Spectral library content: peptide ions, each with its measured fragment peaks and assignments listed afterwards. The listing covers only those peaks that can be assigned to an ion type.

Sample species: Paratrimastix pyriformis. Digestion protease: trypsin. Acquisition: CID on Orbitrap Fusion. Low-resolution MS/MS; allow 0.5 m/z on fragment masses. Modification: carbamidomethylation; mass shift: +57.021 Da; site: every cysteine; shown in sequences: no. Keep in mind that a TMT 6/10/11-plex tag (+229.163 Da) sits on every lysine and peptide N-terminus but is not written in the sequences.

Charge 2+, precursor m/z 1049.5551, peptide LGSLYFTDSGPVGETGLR
315.2 = 2 = a1
343.2 = 3 = b1
400.2 = 6 = b2
446.2 = 8 = y4
459.3 = 5 = a3
487.2 = 12 = b3 or y10^2+
572.4 = 4 = a4
600.4 = 15 = b4
632.4 = 6 = y6
763.4 = 17 = b5
764.5 = 4 = b5 13C
828.4 = 8 = y8
882.5 = 2 = a6
885.4 = 6 = y9
910.6 = 16 = b6
972.5 = 100 = y10
973.6 = 18 = y10 13C
1011.7 = 8 = b7
1040.7 = 12 = prec-H2O^2+
1087.6 = 9 = y11
1108.6 = 4 = b8-H2O
1126.7 = 85 = b8
1127.5 = 11 = b8 13C
1188.7 = 17 = y12
1189.6 = 3 = y12 13C
1213.7 = 5 = b9
1270.7 = 7 = b10
1271.7 = 3 = b10 13C
1335.8 = 20 = y13
1336.7 = 7 = y13 13C
1438.8 = 3 = a12
1466.8 = 8 = b12
1498.8 = 19 = y14
1499.8 = 5 = y14 13C
1611.7 = 5 = y15
1612.7 = 2 = y15 13C
1652.9 = 14 = b14
1653.8 = 3 = b14 13C
1699.0 = 3 = y16
1755.9 = 17 = y17
1756.8 = 3 = y17 13C
Confidence: 99%

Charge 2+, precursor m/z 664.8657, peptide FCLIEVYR
321.3 = 14 = y2-NH3
338.2 = 4 = y2
349.3 = 8 = a1
377.4 = 13 = b1
420.3 = 4 = y3-NH3
437.3 = 48 = y3
438.2 = 3 = y3 13C
509.3 = 4 = a2
537.3 = 18 = b2
549.3 = 3 = y4-NH3
566.2 = 9 = y4
622.3 = 6 = a3
650.3 = 30 = b3
651.4 = 2 = b3 13C
656.1 = 17 = prec-H2O^2+
679.3 = 9 = y5
735.6 = 3 = a4
763.5 = 34 = b4
792.5 = 12 = y6
864.5 = 8 = a5
892.6 = 100 = b5
952.6 = 38 = y7
963.6 = 3 = a6
991.6 = 58 = b6
1126.6 = 3 = a7
1154.8 = 25 = b7
Confidence: 99%

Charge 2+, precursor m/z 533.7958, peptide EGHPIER
175.2 = 31 = y1
331.3 = 15 = a1
359.3 = 33 = b1
382.3 = 13 = b5^2+
416.2 = 18 = b2
446.8 = 36 = b6^2+
514.2 = 38 = y4
525.1 = 100 = prec-H2O^2+
553.3 = 66 = b3
554.2 = 9 = b3 13C
651.3 = 11 = y5
708.4 = 54 = y6
709.5 = 6 = y6 13C
763.4 = 19 = b5
892.5 = 72 = b6
893.4 = 12 = b6 13C
Confidence: 99%

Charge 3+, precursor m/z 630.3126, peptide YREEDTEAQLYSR
275.2 = 3 = b2^2+
339.7 = 5 = b3^2+
404.3 = 14 = b4^2+
461.7 = 100 = b5^2+
512.2 = 4 = b6^2+
538.3 = 8 = y4
576.7 = 19 = b7^2+
612.4 = 10 = b8^2+
624.4 = 34 = prec-H2O^3+
666.3 = 8 = y5
676.4 = 32 = b9^2+
732.9 = 24 = b10^2+
737.4 = 19 = y6
738.5 = 2 = y6 13C
790.5 = 3 = b4-NH3
814.5 = 11 = b11^2+
857.9 = 8 = b12^2+
866.4 = 16 = y7
905.5 = 4 = b5-NH3
1082.6 = 4 = y9
Confidence: 99%

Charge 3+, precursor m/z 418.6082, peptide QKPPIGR
158.1 = 8 = y1-NH3
175.1 = 12 = y1
215.2 = 6 = y2-NH3
330.2 = 10 = a1
345.2 = 36 = y3
358.3 = 100 = b1 or b2^2+
406.9 = 14 = b3^2+
412.7 = 40 = prec-H2O^3+
442.2 = 7 = y4
448.9 = 27 = y6^2+
455.8 = 64 = b4^2+
511.9 = 55 = b5^2+
539.4 = 44 = y5
540.6 = 82 = b6^2+
Confidence: 99%

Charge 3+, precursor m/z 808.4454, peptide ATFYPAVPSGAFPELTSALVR
458.3 = 2 = y4
490.5 = 24 = b7^2+
493.4 = 11 = y9^2+
545.4 = 5 = y5
549.3 = 2 = b3
567.0 = 8 = y10^2+
646.7 = 34 = b11^2+ or y6
712.4 = 9 = b4
713.5 = 4 = b4 13C
719.9 = 19 = b12^2+
723.1 = 100 = y14^2+
880.4 = 12 = b6
881.6 = 7 = b6 13C
940.3 = 4 = b16^2+
979.6 = 62 = b7
985.6 = 34 = y9
986.8 = 26 = y9 13C
1125.6 = 8 = b20^2+
1132.7 = 6 = y10
1203.9 = 2 = y11
1291.8 = 2 = b11
1438.9 = 5 = b12
1439.9 = 4 = b12 13C
1444.9 = 9 = y14
Confidence: 99%